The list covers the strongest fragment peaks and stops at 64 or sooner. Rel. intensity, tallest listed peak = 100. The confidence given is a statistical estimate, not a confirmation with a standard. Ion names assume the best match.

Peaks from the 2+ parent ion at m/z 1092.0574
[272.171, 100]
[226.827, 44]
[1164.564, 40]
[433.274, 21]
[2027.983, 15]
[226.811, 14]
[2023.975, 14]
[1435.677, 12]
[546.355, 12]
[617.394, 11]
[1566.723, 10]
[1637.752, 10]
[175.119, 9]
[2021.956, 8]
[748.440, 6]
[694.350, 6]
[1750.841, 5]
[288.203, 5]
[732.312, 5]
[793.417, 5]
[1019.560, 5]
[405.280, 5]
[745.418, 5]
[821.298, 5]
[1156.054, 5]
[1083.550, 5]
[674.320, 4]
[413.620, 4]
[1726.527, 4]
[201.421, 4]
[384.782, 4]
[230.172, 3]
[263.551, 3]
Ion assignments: [(175.12, "y1"), (288.20, "y2"), (694.35, "y5"), (793.42, "y6"), (1164.56, "y10"), (1435.68, "y13"), (1566.72, "y14"), (1637.75, "y15"), (1750.84, "y16"), (433.27, "b1"), (546.36, "b2"), (617.39, "b3"), (748.44, "b4"), (1019.56, "b7"), (405.28, "a1"), (1083.55, "parent-NH3++")]
Top candidate: [+304.2071]-QIAMGVDGANEVYNEIR (99%)
Mods: a TMTpro tag on the N-terminus | Monoisotopic mass: 2182.1013 Da | Precursor mass error: -0.5 ppm | Intensity explained: 41% | Bonds covered: 9 of 16 | Precursor neutral mass: 2182.100 Da | Order not shown by the fragments: G5-D7, G8-E11, Y13-E15

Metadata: The peptides result from digestion with trypsin. Source instrument: Orbitrap Fusion Lumos.